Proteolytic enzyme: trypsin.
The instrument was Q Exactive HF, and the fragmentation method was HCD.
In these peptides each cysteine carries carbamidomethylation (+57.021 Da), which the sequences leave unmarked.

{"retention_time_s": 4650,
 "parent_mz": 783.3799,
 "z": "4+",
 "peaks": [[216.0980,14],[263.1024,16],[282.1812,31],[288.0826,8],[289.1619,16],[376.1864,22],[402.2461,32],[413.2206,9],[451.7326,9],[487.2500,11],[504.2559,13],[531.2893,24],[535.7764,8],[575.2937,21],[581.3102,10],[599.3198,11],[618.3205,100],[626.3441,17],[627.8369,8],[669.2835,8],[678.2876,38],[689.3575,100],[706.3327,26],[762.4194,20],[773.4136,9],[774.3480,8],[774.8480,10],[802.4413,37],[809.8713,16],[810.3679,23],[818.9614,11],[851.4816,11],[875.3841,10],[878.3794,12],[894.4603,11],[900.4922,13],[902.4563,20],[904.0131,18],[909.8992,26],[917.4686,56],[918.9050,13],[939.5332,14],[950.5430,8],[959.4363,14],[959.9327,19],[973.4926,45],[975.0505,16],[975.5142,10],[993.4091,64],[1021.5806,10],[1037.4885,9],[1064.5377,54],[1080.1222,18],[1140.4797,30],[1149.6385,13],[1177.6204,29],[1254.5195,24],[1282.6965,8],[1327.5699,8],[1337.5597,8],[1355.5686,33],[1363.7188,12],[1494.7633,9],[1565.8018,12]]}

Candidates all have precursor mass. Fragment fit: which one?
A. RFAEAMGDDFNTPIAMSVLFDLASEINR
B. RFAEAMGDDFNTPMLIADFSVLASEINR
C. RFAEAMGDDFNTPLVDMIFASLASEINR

Result: A, RFAEAMGDDFNTPIAMSVLFDLASEINR.

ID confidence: 0.98
Labelled peaks: 216.0980 int(NT), 263.1024 int(DF), 282.1812 int(PIA), 288.0826 int(GDD), 289.1619 y2, 376.1864 int(LFD), 402.2461 y3, 413.2206 int(PIAM), 504.2559 b4, 531.2893 y4, 575.2937 b5, 599.3198 int(PIAMSV), 618.3205 y5, 669.2835 b12-H2O(2+), 678.2876 b12(2+), 689.3575 y6, 706.3327 b6, 774.3480 b14-H2O(2+), 774.8480 b14-NH3(2+), 802.4413 y7, 809.8713 b15-H2O(2+), 810.3679 b15-NH3(2+), 875.3841 b16-H2O(2+), 878.3794 b8, 917.4686 y8, 918.9050 b17-H2O(2+), 993.4091 b9, 1064.5377 y9, 1140.4797 b10, 1177.6204 y10, 1254.5195 b11, 1327.5699 a12, 1337.5597 b12-H2O, 1355.5686 b12, 1363.7188 y12, 1494.7633 y13, 1565.8018 y14